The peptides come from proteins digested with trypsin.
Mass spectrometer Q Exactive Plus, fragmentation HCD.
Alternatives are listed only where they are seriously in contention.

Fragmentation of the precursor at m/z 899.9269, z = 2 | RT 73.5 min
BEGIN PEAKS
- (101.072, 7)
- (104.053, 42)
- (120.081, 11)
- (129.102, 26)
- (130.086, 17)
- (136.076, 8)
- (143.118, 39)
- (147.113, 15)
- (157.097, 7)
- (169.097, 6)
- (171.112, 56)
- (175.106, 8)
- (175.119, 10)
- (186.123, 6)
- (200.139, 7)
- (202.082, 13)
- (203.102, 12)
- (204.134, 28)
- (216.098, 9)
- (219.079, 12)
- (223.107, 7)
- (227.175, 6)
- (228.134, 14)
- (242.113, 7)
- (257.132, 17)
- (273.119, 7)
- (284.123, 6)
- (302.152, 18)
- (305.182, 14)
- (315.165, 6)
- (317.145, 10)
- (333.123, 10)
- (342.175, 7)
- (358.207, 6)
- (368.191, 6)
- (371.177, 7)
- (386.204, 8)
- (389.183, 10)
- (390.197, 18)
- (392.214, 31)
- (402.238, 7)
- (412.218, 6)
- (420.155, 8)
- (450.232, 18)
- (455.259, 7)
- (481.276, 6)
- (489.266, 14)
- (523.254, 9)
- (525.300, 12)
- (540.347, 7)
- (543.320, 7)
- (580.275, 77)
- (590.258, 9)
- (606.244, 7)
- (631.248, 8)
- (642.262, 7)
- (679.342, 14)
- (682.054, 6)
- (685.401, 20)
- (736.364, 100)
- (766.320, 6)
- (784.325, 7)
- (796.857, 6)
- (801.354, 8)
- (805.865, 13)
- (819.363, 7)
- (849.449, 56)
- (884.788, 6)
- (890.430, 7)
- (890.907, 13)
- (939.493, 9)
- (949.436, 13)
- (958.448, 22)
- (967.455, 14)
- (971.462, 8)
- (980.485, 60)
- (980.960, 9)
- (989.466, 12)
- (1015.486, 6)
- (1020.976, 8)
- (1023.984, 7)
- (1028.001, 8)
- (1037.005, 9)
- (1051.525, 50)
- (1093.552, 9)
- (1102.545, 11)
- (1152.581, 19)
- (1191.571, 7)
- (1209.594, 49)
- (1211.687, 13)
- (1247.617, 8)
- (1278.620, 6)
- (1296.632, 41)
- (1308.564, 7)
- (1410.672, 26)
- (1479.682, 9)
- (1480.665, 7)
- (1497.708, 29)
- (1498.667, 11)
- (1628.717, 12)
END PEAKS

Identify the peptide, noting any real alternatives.
AVMSNSGTAMLGVGMSTGK - 0.99

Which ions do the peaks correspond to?
* 736.364 = y8
* 580.275 = y6
* 980.485 = y10
* 171.112 = b2
* 849.449 = y9
* 1051.525 = y11
* 1209.594 = y13
* 104.053 = imm M
* 1296.632 = y14
* 143.118 = a2
* 392.214 = y4
* 1497.708 = y16
* 204.134 = y2
* 129.102 = y1-H2O
* 1410.672 = y15
* 1152.581 = y12
* 302.152 = b3
* 130.086 = y1-NH3
* 147.113 = y1
* 305.182 = y3
* 679.342 = y7
* 202.082 = SN internal
* 805.865 = y17-H2O(2+)
* 219.079 = MS internal
* 333.123 = MSN internal
* 389.183 = b4
* 317.145 = SGTA internal
* 523.254 = y5
* 590.258 = b6
* 1479.682 = y16-H2O
* 801.354 = b9-H2O
* 420.155 = MSNS internal
* 157.097 = GV internal
* 819.363 = b9
* 1480.665 = y16-NH3
* 371.177 = b4-H2O
* 186.123 = y2-H2O
* 1278.620 = y14-H2O

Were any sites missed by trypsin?
There are none.

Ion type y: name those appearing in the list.
y1, y2, y3, y4, y5, y6, y7, y8, y9, y10, y11, y12, y13, y14, y15 and y16.

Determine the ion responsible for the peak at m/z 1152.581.
The peak at m/z 1152.581 comes from y12, that is, the last 12 residues (TAMLGVGMSTGK), charge 1+.